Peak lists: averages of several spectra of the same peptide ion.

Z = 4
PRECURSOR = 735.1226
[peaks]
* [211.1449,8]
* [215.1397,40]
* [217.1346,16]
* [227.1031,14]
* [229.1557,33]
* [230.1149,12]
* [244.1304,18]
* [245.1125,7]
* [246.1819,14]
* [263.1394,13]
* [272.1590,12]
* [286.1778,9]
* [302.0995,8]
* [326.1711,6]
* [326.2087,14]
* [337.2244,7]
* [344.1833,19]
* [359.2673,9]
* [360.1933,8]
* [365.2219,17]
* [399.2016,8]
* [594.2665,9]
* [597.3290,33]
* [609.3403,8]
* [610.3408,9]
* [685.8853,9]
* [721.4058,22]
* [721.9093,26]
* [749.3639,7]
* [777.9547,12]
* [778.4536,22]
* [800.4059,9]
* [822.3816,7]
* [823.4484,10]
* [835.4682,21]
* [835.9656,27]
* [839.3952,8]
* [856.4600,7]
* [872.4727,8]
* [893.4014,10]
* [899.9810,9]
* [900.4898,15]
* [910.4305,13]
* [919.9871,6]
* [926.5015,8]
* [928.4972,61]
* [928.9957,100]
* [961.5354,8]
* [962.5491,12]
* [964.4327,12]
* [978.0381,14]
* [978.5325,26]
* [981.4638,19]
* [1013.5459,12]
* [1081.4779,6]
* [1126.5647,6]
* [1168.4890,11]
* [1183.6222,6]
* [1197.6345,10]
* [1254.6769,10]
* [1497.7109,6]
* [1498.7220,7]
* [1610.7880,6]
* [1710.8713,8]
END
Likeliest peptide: GLN(deam)N(deam)PDLDAAVGEDLAQQLRDELELVK
Est. probability: 90%
Modified residues: deamidation on N3 and deamidation on N4
Elemental formula: C125H205N33O48
Bond coverage: 10 of 26
Species: Escherichia coli
Peak annotations: 246.1819 is y2; 359.2673 is y3; 685.8853 is y11++; 721.4058 is y12++; 777.9547 is y13++; 835.4682 is y14++; 899.9810 is y15++; 928.4972 is y16++; 978.0381 is y17++; 1013.5459 is y18++; 229.1557 is y2-NH3; 919.9871 is y16-NH3++; 302.0995 is int. GED; 326.1711 is int. PDL; 721.9093 is y12++ 13C; 778.4536 is y13++ 13C; 835.9656 is y14++ 13C; 900.4898 is y15++ 13C; 928.9957 is y16++ 13C; 978.5325 is y17++ 13C

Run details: In terms of species, the sample is from Escherichia coli. Spectra were acquired by HCD fragmentation.